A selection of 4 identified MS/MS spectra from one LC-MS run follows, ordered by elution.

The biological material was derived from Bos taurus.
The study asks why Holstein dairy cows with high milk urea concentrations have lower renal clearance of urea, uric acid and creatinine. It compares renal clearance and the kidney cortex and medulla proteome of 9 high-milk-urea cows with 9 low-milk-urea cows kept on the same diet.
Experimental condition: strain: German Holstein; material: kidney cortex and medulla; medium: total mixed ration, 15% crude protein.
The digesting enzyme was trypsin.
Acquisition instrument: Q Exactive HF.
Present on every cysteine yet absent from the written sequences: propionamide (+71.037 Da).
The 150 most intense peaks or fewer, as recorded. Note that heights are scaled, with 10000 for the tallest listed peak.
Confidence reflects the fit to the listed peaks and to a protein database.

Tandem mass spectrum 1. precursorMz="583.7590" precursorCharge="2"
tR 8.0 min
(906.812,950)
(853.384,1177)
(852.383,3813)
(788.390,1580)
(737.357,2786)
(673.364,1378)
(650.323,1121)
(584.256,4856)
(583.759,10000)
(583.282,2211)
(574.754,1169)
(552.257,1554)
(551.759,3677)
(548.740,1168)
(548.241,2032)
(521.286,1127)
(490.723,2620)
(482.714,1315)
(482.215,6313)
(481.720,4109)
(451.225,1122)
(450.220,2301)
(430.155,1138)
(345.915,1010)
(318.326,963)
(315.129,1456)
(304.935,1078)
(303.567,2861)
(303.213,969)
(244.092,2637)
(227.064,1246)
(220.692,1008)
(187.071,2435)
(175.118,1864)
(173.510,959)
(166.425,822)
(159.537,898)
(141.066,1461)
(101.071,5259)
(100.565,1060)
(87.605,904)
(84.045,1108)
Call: ADQDSEAM[Oxidation]KR
Est. probability: 99%
Alternatives: none in contention
Elemental formula: C44H75N15O20S | Calculated mass: 1165.5034 Da | Neutral mass: 1165.503 Da
Fragment ions: p^2+ = 583.759 | y8-NH3^2+ = 482.215 | imm Q = 101.071 | p^2+ M+1 = 584.256 | y8-H2O^2+ = 481.720 | y7 = 852.383 | p-CH4SO^2+ = 551.759 | y6 = 737.357 | int(DQ) = 244.092 | y8^2+ = 490.723 | b2 = 187.071 | y9^2+ = 548.241 | y1 = 175.118 | y7-CH4SO = 788.390 | p-CH4SO^2+ M+1 = 552.257 | b3 = 315.129 | y6-CH4SO = 673.364 | y8-NH3^2+ M+1 = 482.714 | y7 M+1 = 853.384 | p-H2O^2+ = 574.754 | y9^2+ M+1 = 548.740 | b4 = 430.155 | y4 = 521.286 | y5 = 650.323 | imm E-H2O = 84.045 | y2 = 303.213

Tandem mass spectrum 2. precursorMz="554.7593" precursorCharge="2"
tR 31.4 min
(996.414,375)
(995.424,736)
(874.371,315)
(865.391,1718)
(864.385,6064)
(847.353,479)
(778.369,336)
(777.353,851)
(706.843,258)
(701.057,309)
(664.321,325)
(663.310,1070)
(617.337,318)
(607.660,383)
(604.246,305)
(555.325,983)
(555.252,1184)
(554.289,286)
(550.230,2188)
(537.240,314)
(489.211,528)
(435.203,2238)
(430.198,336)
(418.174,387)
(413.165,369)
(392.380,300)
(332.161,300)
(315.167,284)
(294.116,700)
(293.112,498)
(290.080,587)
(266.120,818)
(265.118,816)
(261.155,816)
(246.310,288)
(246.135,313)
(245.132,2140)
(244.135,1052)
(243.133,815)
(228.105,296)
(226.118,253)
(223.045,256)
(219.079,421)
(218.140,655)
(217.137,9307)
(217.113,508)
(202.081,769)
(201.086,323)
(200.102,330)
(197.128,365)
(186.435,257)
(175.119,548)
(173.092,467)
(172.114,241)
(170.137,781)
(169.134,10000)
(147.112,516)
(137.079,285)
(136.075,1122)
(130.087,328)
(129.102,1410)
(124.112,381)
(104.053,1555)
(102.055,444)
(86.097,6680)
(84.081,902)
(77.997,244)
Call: LMSNLDCNK
Est. probability: 99%
Alternatives: none in contention
Elemental formula: C44H77N13O16S2 | Calculated mass: 1107.5053 Da | Neutral mass: 1107.504 Da
Fragment ions: a2 = 217.137 | imm L/I = 86.097 | y7 = 864.385 | y3 = 435.203 | y4 = 550.230 | b2 = 245.132 | y7 M+1 = 865.391 | imm M = 104.053 | y1-H2O = 129.102 | y5 = 663.310 | imm K-NH3 = 84.081 | y6 = 777.353 | y2 = 261.155 | int(SN) = 202.081 | y8 = 995.424 | a2 M+1 = 218.140 | int(DC) = 290.080 | y8-H2O^2+ = 489.211 | y1 = 147.112 | y7-NH3 = 847.353 | int(MS) = 219.079 | y3-NH3 = 418.174 | y1-NH3 = 130.087 | b2 M+1 = 246.135 | b3 = 332.161 | int(SNL) = 315.167

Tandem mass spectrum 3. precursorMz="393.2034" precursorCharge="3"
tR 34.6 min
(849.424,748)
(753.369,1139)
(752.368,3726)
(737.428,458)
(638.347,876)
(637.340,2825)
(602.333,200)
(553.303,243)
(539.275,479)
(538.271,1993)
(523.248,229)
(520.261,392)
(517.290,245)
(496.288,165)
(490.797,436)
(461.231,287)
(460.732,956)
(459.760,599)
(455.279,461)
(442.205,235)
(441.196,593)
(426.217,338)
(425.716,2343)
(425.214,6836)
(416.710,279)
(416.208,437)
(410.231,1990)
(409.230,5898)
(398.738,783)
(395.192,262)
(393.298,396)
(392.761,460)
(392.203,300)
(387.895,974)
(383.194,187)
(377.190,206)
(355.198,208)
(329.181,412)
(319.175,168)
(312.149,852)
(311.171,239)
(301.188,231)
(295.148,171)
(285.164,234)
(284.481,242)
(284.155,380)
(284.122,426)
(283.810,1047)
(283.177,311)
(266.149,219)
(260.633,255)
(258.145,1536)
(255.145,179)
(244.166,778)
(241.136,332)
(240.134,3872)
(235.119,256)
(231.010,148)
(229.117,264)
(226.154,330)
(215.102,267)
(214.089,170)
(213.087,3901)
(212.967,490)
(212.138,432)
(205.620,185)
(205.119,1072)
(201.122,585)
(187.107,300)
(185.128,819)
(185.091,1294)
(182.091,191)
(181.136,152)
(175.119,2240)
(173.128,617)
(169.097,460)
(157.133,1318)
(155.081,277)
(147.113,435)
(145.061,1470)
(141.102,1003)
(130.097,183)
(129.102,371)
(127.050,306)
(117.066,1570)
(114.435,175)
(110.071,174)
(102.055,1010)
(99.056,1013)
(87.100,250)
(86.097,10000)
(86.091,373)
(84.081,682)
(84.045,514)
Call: GSLAPDVEPHR
Est. probability: 99%
Alternatives: none in contention
Elemental formula: C50H80N16O17 | Calculated mass: 1176.5887 Da | Neutral mass: 1176.588 Da
Fragment ions: imm L/I = 86.097 | y7^2+ = 425.214 | y3 = 409.230 | int(PD) = 213.087 | b3-H2O = 240.134 | y6 = 752.368 | y5 = 637.340 | y7^2+ M+1 = 425.716 | y1 = 175.119 | y4 = 538.271 | y3 M+1 = 410.231 | a2 = 117.066 | b3 = 258.145 | b2 = 145.061 | int(LA-CO) = 157.133 | int(PD-CO) = 185.091 | y6 M+1 = 753.369 | y3^2+ = 205.119 | imm E = 102.055 | int(AP-CO) = 141.102 | y8^2+ = 460.732 | y5 M+1 = 638.347 | int(LA) = 185.128 | y7 = 849.424 | int(SL-CO) = 173.128 | int(PDVE) = 441.196 | int(SL) = 201.122 | imm E-H2O = 84.045 | y4 M+1 = 539.275 | int(AP) = 169.097 | y7-H2O^2+ = 416.208 | int(APD) = 284.122 | b4 = 329.181 | y4-H2O = 520.261 | y7^2+ M+2 = 426.217 | b3-H2O M+1 = 241.136 | b2-H2O = 127.050 | int(DV-CO) = 187.107 | y8^2+ M+1 = 461.231 | y7-H2O^2+ M+1 = 416.710 | int(DV) = 215.102 | int(VE) = 229.117 | int(PH) = 235.119 | y4-H2O^2+ = 260.633 | imm L/I M+1 = 87.100 | b4-H2O = 311.171 | a4 = 301.188 | b6-H2O = 523.248 | int(APDV) = 383.194 | y3^2+ M+1 = 205.620 | imm H = 110.071 | y2-NH3 = 295.148 | int(PD) M+1 = 214.089 | y5^2+ = 319.175

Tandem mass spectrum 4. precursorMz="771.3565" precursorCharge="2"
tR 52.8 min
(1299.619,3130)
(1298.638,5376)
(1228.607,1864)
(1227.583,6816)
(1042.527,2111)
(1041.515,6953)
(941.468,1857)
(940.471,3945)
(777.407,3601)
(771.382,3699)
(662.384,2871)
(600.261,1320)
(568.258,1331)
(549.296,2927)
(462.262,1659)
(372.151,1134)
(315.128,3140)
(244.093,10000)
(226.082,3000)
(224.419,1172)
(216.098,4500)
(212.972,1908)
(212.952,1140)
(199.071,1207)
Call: NEAGETYDLSSLSR
Est. probability: 99%
Alternatives: none in contention
Elemental formula: C63H100N18O27 | Calculated mass: 1540.7005 Da | Neutral mass: 1540.698 Da
Fragment ions: b2 = 244.093 | y9 = 1041.515 | y11 = 1227.583 | y12 = 1298.638 | a2 = 216.098 | y8 = 940.471 | y7 = 777.407 | b3 = 315.128 | b2-H2O = 226.082 | y5 = 549.296 | y6 = 662.384 | y9 M+1 = 1042.527 | y8 M+1 = 941.468 | y4 = 462.262 | b4 = 372.151